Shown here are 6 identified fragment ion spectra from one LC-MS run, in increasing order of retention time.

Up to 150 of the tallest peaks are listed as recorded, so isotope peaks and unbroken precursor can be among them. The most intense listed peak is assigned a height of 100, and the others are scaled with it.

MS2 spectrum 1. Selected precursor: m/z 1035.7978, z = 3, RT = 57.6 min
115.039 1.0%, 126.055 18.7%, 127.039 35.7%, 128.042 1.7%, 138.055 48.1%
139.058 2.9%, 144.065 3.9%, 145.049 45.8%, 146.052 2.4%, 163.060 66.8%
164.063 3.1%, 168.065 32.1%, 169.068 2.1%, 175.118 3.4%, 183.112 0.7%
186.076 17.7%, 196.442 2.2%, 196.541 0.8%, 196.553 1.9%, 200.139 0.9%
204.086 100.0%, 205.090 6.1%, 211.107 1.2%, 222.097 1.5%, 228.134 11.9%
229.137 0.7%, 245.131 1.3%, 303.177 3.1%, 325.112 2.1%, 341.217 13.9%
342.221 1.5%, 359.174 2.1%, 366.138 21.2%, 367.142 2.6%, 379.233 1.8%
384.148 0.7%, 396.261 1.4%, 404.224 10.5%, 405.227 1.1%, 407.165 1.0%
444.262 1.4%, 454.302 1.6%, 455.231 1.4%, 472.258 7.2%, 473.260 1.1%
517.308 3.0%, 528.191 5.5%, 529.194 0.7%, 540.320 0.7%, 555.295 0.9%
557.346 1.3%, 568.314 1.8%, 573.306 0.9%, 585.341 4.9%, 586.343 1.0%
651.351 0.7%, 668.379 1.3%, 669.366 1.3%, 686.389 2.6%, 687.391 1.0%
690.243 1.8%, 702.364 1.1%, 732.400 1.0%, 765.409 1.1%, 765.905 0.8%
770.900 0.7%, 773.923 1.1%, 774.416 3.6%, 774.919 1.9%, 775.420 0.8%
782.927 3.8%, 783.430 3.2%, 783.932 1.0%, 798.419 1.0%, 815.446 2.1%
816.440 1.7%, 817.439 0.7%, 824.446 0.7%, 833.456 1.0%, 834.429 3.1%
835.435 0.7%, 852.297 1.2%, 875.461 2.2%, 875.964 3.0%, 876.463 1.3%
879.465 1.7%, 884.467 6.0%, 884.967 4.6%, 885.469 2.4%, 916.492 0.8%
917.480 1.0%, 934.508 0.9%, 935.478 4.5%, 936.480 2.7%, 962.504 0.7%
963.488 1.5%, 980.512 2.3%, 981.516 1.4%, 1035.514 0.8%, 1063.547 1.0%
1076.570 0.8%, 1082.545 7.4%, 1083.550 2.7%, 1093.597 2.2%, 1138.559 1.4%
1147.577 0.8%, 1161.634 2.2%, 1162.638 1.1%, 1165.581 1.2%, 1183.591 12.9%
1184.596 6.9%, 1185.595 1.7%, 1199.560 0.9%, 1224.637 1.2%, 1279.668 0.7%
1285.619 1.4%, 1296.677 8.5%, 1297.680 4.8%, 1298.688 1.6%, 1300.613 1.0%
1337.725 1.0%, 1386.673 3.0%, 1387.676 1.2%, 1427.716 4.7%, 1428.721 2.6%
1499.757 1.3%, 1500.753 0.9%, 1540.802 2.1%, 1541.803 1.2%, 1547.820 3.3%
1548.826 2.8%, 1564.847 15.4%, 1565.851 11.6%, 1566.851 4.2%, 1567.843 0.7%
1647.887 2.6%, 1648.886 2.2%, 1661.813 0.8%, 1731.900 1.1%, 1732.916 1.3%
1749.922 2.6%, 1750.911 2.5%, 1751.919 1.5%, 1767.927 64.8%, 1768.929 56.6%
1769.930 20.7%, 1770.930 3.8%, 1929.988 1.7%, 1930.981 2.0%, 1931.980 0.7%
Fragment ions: HexNAc fragment (138.055), HexNAc fragment M+1 (139.058), HexNAc fragment (144.065), HexNAc-2H2O (168.065), HexNAc-2H2O M+1 (169.068), y1 (175.118), HexNAc-H2O (186.076), HexNAc (204.086), HexNAc M+1 (205.090), b2-NH3 (211.107), b2 (228.134), b2 M+1 (229.137), int(LM) (245.131), y2 (303.177), b3 (341.217), b3 M+1 (342.221), int(NLM) (359.174), HexHexNAc (366.138), HexHexNAc M+1 (367.142), y3 (404.224), y3 M+1 (405.227), a4 (444.262), b4-NH3 (455.231), b4 (472.258), b4 M+1 (473.260), y4 (517.308), Hex2HexNAc (528.191), Hex2HexNAc M+1 (529.194), a5 (557.346), b5-NH3 (568.314), b5 (585.341), b5 M+1 (586.343), b6-H2O (668.379), y11^2+ (669.366), b6 (686.389), b6 M+1 (687.391), y6 (732.400), Y0^2+ (782.927), Y0^2+ M+1 (783.430), Y0^2+ M+2 (783.932), b7-H2O (815.446), b7 (833.456), y7 (879.465), Y1^2+ (884.467), Y1^2+ M+1 (884.967), Y1^2+ M+2 (885.469), b8-NH3 (917.480), y8-NH3 (963.488), y8 (980.512), y8 M+1 (981.516), y9 (1093.597), b10 (1161.634), b10 M+1 (1162.638), y10 (1224.637), y11 (1337.725), Y0 (1564.847), Y0 M+1 (1565.851), Y0 M+2 (1566.851), Y0 M+3 (1567.843), Y1 (1767.927), Y1 M+1 (1768.929), Y1 M+2 (1769.930), Y1 M+3 (1770.930)
Best match: LNLMLTFTN[Glycan:HexNAc2Hex7]ITQR [0.90]

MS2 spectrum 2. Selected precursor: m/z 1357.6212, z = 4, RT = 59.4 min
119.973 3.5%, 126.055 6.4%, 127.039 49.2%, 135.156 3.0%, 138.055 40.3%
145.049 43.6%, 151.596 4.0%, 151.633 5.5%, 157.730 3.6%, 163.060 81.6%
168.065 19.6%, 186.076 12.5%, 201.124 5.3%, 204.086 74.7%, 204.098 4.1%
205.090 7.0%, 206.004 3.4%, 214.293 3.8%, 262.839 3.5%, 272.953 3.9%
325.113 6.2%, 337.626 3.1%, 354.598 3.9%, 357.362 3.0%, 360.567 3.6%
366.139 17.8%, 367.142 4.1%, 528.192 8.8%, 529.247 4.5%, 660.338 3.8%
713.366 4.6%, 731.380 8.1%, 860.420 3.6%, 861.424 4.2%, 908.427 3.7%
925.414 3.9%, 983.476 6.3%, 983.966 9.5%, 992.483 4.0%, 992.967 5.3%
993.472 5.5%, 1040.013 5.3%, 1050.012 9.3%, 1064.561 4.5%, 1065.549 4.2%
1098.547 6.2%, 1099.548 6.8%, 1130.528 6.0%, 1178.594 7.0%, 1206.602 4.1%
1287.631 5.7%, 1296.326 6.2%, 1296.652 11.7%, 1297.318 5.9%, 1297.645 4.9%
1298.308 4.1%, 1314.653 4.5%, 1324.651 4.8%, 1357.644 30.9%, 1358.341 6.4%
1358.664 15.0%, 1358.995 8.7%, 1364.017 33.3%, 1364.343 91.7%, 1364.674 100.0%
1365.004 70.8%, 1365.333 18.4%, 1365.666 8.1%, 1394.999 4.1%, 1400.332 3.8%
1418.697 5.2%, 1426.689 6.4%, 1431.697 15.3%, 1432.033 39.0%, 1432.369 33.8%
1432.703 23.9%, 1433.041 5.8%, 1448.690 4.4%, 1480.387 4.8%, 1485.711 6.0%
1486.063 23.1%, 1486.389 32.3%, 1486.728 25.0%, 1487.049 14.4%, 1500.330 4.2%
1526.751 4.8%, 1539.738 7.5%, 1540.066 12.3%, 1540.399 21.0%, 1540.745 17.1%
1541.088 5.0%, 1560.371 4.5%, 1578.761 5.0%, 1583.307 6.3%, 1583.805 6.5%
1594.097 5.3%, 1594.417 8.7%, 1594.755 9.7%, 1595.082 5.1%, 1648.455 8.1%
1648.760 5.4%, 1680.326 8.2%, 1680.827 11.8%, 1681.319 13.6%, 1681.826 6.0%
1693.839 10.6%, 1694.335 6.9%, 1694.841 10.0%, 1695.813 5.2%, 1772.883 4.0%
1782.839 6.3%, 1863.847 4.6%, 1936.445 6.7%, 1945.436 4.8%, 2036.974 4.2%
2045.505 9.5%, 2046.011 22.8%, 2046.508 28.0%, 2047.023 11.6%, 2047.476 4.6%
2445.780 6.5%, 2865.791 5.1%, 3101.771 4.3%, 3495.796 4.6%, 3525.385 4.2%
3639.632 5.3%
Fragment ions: HexNAc fragment (138.055), HexNAc-2H2O (168.065), HexNAc-H2O (186.076), b2 (201.124), HexNAc (204.086), HexNAc M+1 (205.090), HexHexNAc (366.139), HexHexNAc M+1 (367.142), Hex2HexNAc (528.192), b6-H2O (529.247), b7 (660.338), b8-H2O (713.366), b8 (731.380), b17^2+ (860.420), b19-H2O^2+ (983.476), b19-NH3^2+ (983.966), b19^2+ (992.483), b20-H2O^2+ (1040.013), b11 (1064.561), b21^2+ (1098.547), b12 (1178.594), y22^2+ (1206.602), Y0^3+ (1296.326), Y0^3+ M+1 (1296.652), Y1^3+ (1364.017), Y1^3+ M+1 (1364.343), Y1^3+ M+2 (1364.674), Y1^3+ M+3 (1365.004), Y2^3+ (1431.697), Y2^3+ M+1 (1432.033), Y2^3+ M+2 (1432.369), Y2^3+ M+3 (1432.703), Y3^3+ (1485.711), b29^2+ (1526.751), Y4^3+ (1539.738), Y4^3+ M+1 (1540.066), Y4^3+ M+2 (1540.399), Y4^3+ M+3 (1540.745), y15 (1578.761), b30^2+ (1583.307), b30^2+ M+1 (1583.805), y17-H2O (1772.883), Y1^2+ (2045.505), Y1^2+ M+1 (2046.011), Y1^2+ M+2 (2046.508), Y1^2+ M+3 (2047.023)
Best match: LSAGSMLAPHVNPISDEYTIVLSGYGELHIGYPN[Glycan:HexNAc2Hex7]GSK [0.90]

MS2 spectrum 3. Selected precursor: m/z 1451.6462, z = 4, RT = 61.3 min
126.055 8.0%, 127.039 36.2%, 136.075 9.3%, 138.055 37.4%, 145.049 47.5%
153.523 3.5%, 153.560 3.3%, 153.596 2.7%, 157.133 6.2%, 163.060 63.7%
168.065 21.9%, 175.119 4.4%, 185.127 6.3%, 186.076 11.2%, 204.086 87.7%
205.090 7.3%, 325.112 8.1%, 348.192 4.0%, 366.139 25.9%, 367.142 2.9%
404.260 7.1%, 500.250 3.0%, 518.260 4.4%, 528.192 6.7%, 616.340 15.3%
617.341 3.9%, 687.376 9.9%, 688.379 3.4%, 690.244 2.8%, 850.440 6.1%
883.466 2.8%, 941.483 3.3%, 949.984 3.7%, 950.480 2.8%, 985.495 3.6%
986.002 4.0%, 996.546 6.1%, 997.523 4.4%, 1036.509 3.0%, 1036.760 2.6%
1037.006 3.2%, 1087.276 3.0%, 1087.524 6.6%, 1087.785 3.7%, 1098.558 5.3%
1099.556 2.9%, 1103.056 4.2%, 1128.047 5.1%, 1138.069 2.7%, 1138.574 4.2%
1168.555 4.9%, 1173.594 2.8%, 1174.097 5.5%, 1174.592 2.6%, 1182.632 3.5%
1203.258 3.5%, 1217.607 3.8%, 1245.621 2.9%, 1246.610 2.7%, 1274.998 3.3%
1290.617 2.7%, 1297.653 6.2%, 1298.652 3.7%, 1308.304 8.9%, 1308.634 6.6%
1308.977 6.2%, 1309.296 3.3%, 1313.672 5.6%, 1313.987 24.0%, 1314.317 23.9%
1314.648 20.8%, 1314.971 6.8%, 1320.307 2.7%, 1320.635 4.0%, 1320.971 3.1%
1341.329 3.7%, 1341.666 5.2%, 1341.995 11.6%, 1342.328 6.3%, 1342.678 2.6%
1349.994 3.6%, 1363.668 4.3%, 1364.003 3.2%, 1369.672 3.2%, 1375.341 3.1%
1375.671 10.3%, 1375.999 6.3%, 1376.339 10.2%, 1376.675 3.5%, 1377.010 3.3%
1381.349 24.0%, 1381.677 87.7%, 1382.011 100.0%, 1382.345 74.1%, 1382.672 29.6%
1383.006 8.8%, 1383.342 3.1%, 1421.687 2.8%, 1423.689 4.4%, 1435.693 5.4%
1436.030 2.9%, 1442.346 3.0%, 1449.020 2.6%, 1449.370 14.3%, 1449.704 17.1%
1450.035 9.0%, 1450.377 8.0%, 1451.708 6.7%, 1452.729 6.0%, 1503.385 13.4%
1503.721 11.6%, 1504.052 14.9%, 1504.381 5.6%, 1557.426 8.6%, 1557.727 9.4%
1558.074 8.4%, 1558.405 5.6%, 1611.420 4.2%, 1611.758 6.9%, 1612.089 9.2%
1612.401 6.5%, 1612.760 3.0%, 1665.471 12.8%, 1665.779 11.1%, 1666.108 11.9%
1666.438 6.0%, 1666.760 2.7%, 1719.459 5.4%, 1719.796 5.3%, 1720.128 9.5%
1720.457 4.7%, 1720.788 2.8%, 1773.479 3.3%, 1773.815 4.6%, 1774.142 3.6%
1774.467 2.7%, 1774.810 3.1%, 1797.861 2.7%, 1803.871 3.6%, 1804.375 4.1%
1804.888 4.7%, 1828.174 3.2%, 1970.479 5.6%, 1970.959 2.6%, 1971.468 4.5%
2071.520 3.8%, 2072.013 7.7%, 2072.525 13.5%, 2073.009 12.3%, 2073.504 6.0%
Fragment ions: imm. Y (136.075), HexNAc fragment (138.055), a2 (157.133), HexNAc-2H2O (168.065), y1 (175.119), b2 (185.127), HexNAc-H2O (186.076), HexNAc (204.086), HexNAc M+1 (205.090), b3 (348.192), HexHexNAc (366.139), HexHexNAc M+1 (367.142), y3 (404.260), b5-H2O (518.260), Hex2HexNAc (528.192), y5 (616.340), y5 M+1 (617.341), y6 (687.376), y6 M+1 (688.379), y7 (850.440), b8 (883.466), b17^2+ (949.984), b17^2+ M+1 (950.480), b18^2+ (985.495), b18^2+ M+1 (986.002), b9 (996.546), y9 (1098.558), y9 M+1 (1099.556), b21^2+ (1138.069), b21^2+ M+1 (1138.574), b22^2+ (1173.594), b22^2+ M+1 (1174.097), b22^2+ M+2 (1174.592), b10 (1182.632), y10 (1245.621), b11 (1297.653), b11 M+1 (1298.652), Y1^3+ (1381.349), Y1^3+ M+1 (1381.677), Y1^3+ M+2 (1382.011), Y1^3+ M+3 (1382.345), Y2^3+ (1449.020), Y1^2+ (2071.520), Y1^2+ M+1 (2072.013), Y1^2+ M+2 (2072.525)
Best match: ALYSTPIHIWDKETGSVASFAASFN[Glycan:HexNAc2Hex9]FTFYAPDTKR [0.90]

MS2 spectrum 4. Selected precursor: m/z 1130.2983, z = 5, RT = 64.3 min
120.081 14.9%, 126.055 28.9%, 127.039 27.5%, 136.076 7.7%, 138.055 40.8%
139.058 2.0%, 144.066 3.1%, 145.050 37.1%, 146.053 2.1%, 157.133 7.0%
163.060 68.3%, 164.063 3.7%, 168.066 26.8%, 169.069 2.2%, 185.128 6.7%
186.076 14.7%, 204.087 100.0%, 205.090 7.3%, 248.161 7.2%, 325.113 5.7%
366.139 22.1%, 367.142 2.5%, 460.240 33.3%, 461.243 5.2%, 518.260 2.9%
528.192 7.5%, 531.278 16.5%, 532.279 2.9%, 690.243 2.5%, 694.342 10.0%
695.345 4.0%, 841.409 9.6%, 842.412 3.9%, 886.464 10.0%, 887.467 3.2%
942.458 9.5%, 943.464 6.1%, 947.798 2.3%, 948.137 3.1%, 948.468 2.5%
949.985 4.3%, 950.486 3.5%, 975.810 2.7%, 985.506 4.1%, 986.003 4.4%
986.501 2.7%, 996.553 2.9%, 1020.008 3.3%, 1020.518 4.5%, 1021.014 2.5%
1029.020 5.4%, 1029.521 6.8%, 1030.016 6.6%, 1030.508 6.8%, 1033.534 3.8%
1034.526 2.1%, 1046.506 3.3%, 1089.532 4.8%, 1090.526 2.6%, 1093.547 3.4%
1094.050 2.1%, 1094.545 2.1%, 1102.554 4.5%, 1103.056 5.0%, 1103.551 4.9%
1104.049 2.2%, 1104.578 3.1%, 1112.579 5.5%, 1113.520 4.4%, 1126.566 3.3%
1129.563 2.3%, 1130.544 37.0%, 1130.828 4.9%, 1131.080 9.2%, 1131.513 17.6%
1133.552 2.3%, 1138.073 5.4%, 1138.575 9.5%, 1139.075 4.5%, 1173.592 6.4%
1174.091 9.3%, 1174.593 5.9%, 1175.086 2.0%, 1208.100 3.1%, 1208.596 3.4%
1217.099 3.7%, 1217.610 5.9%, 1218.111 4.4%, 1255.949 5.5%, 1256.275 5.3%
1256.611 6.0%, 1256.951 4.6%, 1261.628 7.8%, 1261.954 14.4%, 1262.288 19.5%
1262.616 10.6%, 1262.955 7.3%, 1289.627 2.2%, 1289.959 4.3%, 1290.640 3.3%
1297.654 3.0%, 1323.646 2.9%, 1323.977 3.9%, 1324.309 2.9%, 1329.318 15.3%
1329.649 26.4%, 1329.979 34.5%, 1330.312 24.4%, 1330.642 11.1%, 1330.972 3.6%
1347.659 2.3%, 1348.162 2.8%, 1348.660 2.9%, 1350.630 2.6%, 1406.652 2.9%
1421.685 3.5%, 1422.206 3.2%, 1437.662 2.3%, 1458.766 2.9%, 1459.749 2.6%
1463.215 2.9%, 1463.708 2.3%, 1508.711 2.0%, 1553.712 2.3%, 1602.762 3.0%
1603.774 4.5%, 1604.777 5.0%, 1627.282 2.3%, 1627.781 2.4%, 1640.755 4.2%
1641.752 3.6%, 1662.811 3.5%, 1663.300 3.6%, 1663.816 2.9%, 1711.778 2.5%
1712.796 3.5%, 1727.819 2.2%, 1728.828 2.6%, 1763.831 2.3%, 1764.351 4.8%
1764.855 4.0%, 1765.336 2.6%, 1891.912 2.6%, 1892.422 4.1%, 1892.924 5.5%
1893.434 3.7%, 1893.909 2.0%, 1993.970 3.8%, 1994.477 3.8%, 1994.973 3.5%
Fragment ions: imm. F (120.081), imm. Y (136.076), HexNAc fragment (138.055), HexNAc fragment M+1 (139.058), HexNAc fragment (144.066), a2 (157.133), HexNAc-2H2O (168.066), HexNAc-2H2O M+1 (169.069), b2 (185.128), HexNAc-H2O (186.076), HexNAc (204.087), HexNAc M+1 (205.090), y2 (248.161), HexHexNAc (366.139), HexHexNAc M+1 (367.142), y4 (460.240), y4 M+1 (461.243), b5-H2O (518.260), Hex2HexNAc (528.192), y5 (531.278), y5 M+1 (532.279), y6 (694.342), y6 M+1 (695.345), y7 (841.409), y7 M+1 (842.412), y8 (942.458), y8 M+1 (943.464), b26^3+ (947.798), b26^3+ M+1 (948.137), b26^3+ M+2 (948.468), b17^2+ (949.985), b17^2+ M+1 (950.486), b18^2+ (985.506), b18^2+ M+1 (986.003), b18^2+ M+2 (986.501), b9 (996.553), b19-H2O^2+ (1020.008), b19-H2O^2+ M+1 (1020.518), b19-H2O^2+ M+2 (1021.014), b19^2+ (1029.020), b19^2+ M+1 (1029.521), b19^2+ M+2 (1030.016), y9 (1089.532), y9 M+1 (1090.526), b20-H2O^2+ (1093.547), b20-H2O^2+ M+1 (1094.050), b20-H2O^2+ M+2 (1094.545), b20^2+ (1102.554), b20^2+ M+1 (1103.056), b20^2+ M+2 (1103.551), b20^2+ M+3 (1104.049), b21^2+ (1138.073), b21^2+ M+1 (1138.575), b21^2+ M+2 (1139.075), b22^2+ (1173.592), b22^2+ M+1 (1174.091), b22^2+ M+2 (1174.593), b22^2+ M+3 (1175.086), b23-H2O^2+ (1208.100), b23-H2O^2+ M+1 (1208.596), b23^2+ (1217.099), b23^2+ M+1 (1217.610), b23^2+ M+2 (1218.111), Y0^3+ (1261.628), Y0^3+ M+1 (1261.954), Y0^3+ M+2 (1262.288), Y0^3+ M+3 (1262.616), b24^2+ (1290.640), b11 (1297.654), Y1^3+ (1329.318), Y1^3+ M+1 (1329.649), Y1^3+ M+2 (1329.979), Y1^3+ M+3 (1330.312), b25^2+ (1347.659), b25^2+ M+1 (1348.162), b25^2+ M+2 (1348.660), y11 (1350.630), y12 (1437.662), y13 (1508.711), Y0^2+ (1891.912), Y0^2+ M+1 (1892.422), Y0^2+ M+2 (1892.924), Y0^2+ M+3 (1893.434)
Best match: ALYSTPIHIWDKETGSVASFAASFN[Glycan:HexNAc2Hex9]FTFYAPDTK [0.90]

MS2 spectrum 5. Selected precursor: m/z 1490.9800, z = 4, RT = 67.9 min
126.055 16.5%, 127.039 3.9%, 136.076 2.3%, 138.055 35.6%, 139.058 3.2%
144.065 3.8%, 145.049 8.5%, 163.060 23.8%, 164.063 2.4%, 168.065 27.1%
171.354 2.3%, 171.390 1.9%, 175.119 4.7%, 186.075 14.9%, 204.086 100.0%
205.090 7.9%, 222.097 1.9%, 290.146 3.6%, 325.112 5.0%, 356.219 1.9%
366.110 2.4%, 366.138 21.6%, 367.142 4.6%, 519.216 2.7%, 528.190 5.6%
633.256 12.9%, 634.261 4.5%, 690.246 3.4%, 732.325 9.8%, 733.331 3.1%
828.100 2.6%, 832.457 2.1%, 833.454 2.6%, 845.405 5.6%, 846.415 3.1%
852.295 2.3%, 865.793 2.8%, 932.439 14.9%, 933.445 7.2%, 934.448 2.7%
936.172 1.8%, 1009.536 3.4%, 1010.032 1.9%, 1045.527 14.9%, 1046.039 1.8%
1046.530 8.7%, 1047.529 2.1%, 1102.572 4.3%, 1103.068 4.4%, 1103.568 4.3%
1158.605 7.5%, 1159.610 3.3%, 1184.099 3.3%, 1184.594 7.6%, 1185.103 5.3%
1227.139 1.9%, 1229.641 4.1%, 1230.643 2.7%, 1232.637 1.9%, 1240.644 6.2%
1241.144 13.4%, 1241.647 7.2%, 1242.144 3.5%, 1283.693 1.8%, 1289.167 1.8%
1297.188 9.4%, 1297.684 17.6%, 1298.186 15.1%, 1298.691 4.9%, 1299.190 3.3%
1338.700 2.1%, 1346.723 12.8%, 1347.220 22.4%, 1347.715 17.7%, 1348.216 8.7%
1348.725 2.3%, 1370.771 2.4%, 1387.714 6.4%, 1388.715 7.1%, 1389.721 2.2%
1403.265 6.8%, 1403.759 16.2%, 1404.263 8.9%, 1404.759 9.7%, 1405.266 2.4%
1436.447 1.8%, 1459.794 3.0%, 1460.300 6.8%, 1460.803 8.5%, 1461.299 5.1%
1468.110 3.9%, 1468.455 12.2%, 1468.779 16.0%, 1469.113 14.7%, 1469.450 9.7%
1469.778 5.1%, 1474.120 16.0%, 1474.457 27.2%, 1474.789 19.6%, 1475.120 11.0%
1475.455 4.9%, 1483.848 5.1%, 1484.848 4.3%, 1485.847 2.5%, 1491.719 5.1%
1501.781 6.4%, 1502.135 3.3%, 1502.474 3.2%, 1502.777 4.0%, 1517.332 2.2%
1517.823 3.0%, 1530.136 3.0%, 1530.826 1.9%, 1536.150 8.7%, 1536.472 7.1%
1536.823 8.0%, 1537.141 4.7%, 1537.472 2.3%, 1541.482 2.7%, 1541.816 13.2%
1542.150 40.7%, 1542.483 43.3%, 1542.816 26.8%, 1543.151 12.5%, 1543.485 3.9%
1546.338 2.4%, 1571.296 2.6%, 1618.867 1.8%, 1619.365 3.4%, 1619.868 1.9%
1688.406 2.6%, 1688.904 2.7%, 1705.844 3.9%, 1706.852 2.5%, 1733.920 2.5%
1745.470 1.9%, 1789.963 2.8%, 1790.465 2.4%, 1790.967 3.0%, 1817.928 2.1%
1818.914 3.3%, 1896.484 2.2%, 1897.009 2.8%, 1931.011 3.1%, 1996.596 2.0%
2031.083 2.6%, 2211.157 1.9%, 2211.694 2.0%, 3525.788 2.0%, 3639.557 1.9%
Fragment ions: imm. Y (136.076), HexNAc fragment (138.055), HexNAc fragment M+1 (139.058), HexNAc fragment (144.065), HexNAc-2H2O (168.065), y1 (175.119), HexNAc-H2O (186.075), HexNAc (204.086), HexNAc M+1 (205.090), y2 (290.146), b3 (356.219), HexHexNAc (366.138), HexHexNAc M+1 (367.142), y4 (519.216), Hex2HexNAc (528.190), y5 (633.256), y5 M+1 (634.261), y6 (732.325), y6 M+1 (733.331), b7 (832.457), b7 M+1 (833.454), y7 (845.405), y7 M+1 (846.415), y8 (932.439), y8 M+1 (933.445), y8 M+2 (934.448), b18^2+ (1009.536), b18^2+ M+1 (1010.032), y9 (1045.527), y9 M+1 (1046.530), y9 M+2 (1047.529), b20^2+ (1102.572), b20^2+ M+1 (1103.068), b20^2+ M+2 (1103.568), y10 (1158.605), y10 M+1 (1159.610), b21^2+ (1184.099), b21^2+ M+1 (1184.594), b21^2+ M+2 (1185.103), y11 (1229.641), y11 M+1 (1230.643), b22^2+ (1240.644), b22^2+ M+1 (1241.144), b22^2+ M+2 (1241.647), b22^2+ M+3 (1242.144), b23^2+ (1297.188), b23^2+ M+1 (1297.684), b23^2+ M+2 (1298.186), b23^2+ M+3 (1298.691), b24^2+ (1346.723), b24^2+ M+1 (1347.220), b24^2+ M+2 (1347.715), b24^2+ M+3 (1348.216), b12 (1370.771), y13 (1387.714), y13 M+1 (1388.715), y13 M+2 (1389.721), b25^2+ (1403.265), b25^2+ M+1 (1403.759), b25^2+ M+2 (1404.263), b25^2+ M+3 (1404.759), b26^2+ (1459.794), b26^2+ M+1 (1460.300), b26^2+ M+2 (1460.803), b26^2+ M+3 (1461.299), b13 (1483.848), b13 M+1 (1484.848), b13 M+2 (1485.847), y14 (1501.781), y14 M+1 (1502.777), Y1^3+ (1541.482), Y1^3+ M+1 (1541.816), Y1^3+ M+2 (1542.150), Y1^3+ M+3 (1542.483)
Best match: ILEFNSKPNTLLLPNHADADYLIVILN[Glycan:HexNAc2Hex7]GTAILSLVNNDDR at M+1 [0.90]

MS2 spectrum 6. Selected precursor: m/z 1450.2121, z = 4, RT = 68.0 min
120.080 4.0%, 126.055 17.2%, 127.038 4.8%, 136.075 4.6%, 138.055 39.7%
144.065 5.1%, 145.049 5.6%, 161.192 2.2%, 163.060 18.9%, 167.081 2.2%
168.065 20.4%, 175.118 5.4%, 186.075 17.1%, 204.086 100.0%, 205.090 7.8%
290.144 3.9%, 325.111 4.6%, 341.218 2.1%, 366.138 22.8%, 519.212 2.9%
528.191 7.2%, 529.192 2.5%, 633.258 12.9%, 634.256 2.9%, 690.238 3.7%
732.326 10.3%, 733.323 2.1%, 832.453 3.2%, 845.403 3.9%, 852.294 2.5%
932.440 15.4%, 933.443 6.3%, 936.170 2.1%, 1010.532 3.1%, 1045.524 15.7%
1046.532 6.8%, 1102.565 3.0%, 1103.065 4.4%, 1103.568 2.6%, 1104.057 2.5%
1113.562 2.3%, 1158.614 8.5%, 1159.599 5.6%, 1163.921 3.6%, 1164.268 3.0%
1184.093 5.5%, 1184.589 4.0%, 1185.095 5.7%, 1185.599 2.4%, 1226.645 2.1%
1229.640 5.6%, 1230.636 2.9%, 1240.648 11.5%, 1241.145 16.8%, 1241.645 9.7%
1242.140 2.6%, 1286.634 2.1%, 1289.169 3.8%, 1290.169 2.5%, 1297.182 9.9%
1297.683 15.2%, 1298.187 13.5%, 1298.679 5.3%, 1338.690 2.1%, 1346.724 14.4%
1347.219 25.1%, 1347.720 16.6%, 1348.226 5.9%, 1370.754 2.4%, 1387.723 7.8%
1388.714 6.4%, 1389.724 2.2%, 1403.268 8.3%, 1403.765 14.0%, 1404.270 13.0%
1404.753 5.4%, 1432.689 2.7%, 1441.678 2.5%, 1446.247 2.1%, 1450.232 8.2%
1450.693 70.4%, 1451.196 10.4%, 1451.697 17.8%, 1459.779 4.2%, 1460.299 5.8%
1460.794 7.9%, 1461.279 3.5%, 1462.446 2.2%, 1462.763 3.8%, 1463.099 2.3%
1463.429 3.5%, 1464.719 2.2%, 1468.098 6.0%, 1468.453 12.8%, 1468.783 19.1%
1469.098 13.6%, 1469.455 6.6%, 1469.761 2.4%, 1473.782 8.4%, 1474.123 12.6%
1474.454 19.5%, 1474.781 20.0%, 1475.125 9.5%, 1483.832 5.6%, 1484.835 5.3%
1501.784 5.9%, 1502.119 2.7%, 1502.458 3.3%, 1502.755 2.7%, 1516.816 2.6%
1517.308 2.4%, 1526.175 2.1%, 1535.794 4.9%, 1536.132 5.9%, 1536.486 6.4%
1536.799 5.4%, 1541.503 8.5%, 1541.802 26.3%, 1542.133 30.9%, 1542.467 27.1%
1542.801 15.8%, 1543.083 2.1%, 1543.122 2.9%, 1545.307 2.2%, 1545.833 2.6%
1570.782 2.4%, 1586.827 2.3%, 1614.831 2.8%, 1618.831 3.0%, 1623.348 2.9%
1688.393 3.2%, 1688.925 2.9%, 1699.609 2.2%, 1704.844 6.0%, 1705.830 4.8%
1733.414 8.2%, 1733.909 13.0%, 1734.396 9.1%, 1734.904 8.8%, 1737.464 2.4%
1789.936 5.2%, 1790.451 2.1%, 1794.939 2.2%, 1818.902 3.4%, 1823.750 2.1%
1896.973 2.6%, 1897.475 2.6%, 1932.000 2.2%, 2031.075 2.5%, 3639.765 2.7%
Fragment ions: imm. F (120.080), imm. Y (136.075), HexNAc fragment (138.055), HexNAc fragment (144.065), HexNAc-2H2O (168.065), y1 (175.118), HexNAc-H2O (186.075), HexNAc (204.086), HexNAc M+1 (205.090), y2 (290.144), int(ILN) (341.218), HexHexNAc (366.138), y4 (519.212), Hex2HexNAc (528.191), Hex2HexNAc M+1 (529.192), y5 (633.258), y5 M+1 (634.256), y6 (732.326), y6 M+1 (733.323), b7 (832.453), y7 (845.403), y8 (932.440), y8 M+1 (933.443), y9 (1045.524), y9 M+1 (1046.532), b20^2+ (1102.565), b20^2+ M+1 (1103.065), b20^2+ M+2 (1103.568), y10 (1158.614), b21^2+ (1184.093), b21^2+ M+1 (1184.589), b21^2+ M+2 (1185.095), b21^2+ M+3 (1185.599), y11 (1229.640), y11 M+1 (1230.636), b22^2+ (1240.648), b22^2+ M+1 (1241.145), b22^2+ M+2 (1241.645), b22^2+ M+3 (1242.140), b23^2+ (1297.182), b23^2+ M+1 (1297.683), b23^2+ M+2 (1298.187), b23^2+ M+3 (1298.679), b24^2+ (1346.724), b24^2+ M+1 (1347.219), b24^2+ M+2 (1347.720), b24^2+ M+3 (1348.226), b12 (1370.754), y13 (1387.723), b25^2+ (1403.268), b25^2+ M+1 (1403.765), b25^2+ M+2 (1404.270), b26^2+ (1459.779), Y0^3+ (1473.782), Y0^3+ M+1 (1474.123), Y0^3+ M+2 (1474.454), Y0^3+ M+3 (1474.781), b13 (1483.832), b13 M+1 (1484.835), y14 (1501.784), b27^2+ (1516.816), b27^2+ M+1 (1517.308), b28-NH3^2+ (1536.799), Y1^3+ (1541.503), b28^2+ (1545.307), b29-H2O^2+ (1586.827), y15 (1614.831), y31^2+ (1688.925)
Best match: ILEFNSKPNTLLLPNHADADYLIVILN[Glycan:HexNAc2Hex6]GTAILSLVNNDDR [0.90]

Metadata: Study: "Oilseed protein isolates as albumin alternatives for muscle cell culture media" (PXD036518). Proteins were digested with trypsin. The fragmentation method was HCD, and the measurements were made on Orbitrap Exploris 480.